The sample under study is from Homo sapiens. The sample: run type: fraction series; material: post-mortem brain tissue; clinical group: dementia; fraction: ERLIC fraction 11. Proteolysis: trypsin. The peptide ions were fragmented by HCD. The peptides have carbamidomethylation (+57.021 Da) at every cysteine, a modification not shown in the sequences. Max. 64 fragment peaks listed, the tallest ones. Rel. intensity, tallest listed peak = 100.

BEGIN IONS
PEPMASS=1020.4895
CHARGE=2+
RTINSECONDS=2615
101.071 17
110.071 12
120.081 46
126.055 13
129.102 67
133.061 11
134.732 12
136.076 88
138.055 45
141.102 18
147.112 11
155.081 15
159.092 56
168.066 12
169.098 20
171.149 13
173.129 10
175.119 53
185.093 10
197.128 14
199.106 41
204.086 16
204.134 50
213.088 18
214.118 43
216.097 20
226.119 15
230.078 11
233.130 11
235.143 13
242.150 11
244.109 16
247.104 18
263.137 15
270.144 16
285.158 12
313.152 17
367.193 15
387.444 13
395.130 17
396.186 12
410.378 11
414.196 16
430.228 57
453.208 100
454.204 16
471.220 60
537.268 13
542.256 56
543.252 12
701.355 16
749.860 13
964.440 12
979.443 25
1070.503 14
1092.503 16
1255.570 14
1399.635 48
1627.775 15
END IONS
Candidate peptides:
#1 (+42.01)-GVNTGAVGSYIYDRDPEGK	99%
Modifications: acetylation on the N-terminus; Formula: C88H134N24O32; Monoisotopic mass: 2038.9596 Da; Precursor mass error: +2.4 ppm; Backbone bonds with an ion: 11 of 18; Observed mass: 2038.964 Da; Order not fixed by the main ion series: G1-V2, G8-I11, Y12-D13, R14-D15, P16-E17
Peak identities:
- b5-H2O, 453.208
- Y immonium, 136.076
- y1-H2O, 129.102
- b5, 471.220
- y4, 430.228
- b6, 542.256
- y2, 204.134
- y12, 1399.635
- internal VN, 214.118
- b2, 199.106
- y8, 979.443
- internal NT, 216.097
- internal DP, 213.088
- b3, 313.152
- b4, 414.196
- y6, 701.355
- y13²⁺, 749.860
- b4-H2O, 396.186
- a3, 285.158
- y1, 147.112
- internal DP-CO, 185.093